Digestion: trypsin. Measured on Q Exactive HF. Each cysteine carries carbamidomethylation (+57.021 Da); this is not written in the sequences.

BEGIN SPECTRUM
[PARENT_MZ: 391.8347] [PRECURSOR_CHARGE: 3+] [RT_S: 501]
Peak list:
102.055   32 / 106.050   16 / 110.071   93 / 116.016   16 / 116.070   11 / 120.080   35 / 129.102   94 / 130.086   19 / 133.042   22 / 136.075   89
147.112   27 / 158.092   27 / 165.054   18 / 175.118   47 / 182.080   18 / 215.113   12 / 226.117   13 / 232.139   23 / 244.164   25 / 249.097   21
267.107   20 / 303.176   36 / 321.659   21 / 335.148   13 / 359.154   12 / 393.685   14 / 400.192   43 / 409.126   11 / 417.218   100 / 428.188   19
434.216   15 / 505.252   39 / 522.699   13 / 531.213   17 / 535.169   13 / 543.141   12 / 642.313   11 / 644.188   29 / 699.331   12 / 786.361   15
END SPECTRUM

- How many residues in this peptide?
  The peptide is 10 residues long.

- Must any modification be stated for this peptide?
  None to report.

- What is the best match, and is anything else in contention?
  EHCCGLNAGR
Estimated probability: 0.99

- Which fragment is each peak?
  102.055 a1 | 110.071 imm H | 133.042 imm C(cam) | 158.092 y1-17 | 175.118 y1 | 215.113 y2-17 | 232.139 y2 | 249.097 b2-18 | 267.107 b2 | 303.176 y3 | 400.192 y4-17 | 409.126 b3-18 | 417.218 y4 | 644.188 b5

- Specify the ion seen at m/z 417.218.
  The peak at m/z 417.218 is assigned to y4, which represents the last 4 residues (NAGR), charge 1+.